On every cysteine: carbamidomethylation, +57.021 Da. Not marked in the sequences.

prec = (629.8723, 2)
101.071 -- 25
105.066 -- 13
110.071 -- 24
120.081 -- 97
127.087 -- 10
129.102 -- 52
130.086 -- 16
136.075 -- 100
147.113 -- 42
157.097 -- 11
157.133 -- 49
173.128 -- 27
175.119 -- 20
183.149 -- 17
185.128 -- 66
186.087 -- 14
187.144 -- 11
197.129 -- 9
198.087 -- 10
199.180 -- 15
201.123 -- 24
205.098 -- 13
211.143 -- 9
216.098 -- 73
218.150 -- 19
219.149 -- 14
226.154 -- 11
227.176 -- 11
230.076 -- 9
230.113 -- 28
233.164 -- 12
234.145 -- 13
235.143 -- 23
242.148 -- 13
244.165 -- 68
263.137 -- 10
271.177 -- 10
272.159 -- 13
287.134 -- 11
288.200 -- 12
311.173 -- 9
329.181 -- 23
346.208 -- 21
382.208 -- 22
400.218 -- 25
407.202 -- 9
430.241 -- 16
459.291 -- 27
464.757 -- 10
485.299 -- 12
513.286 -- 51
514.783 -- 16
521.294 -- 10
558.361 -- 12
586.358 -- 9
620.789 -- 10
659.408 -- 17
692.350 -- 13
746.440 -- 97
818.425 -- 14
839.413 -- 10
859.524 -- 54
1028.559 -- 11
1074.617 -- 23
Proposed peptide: LASQISTVLQAK
Certainty: 99%
Competing matches: none found
PTMs: none
Elemental formula: C55H99N15O18
Calculated mass: 1257.7293 Da
Error: +0.6 ppm
Bonds covered: 10 of 11
Neutral mass: 1257.730 Da
Explained peaks: 101.071 [immonium Q] | 129.102 [y1-H2O] | 130.086 [y1-NH3] | 147.113 [y1] | 157.133 [a2] | 185.128 [b2] | 198.087 [int. SQ-H2O] | 201.123 [y2-NH3] | 216.098 [int. SQ] | 218.150 [y2] | 242.148 [int. QI] | 244.165 [a3] | 272.159 [b3] | 287.134 [int. ASQ] | 329.181 [y3-NH3] | 346.208 [y3] | 382.208 [b4-H2O] | 400.218 [b4] | 459.291 [y4] | 558.361 [y5] | 659.408 [y6] | 746.440 [y7] | 859.524 [y8] | 1074.617 [y10]

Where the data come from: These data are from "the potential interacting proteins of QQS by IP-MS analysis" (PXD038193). The sample was obtained from Arabidopsis thaliana. The sample: material: anthers; time: flower stage 12-15; genotype: QQS overexpression (35S:QQS-GFP); extract: anti-GFP immunoprecipitation. The proteins were cleaved with trypsin. Spectra were acquired by HCD fragmentation; the instrument was LTQ.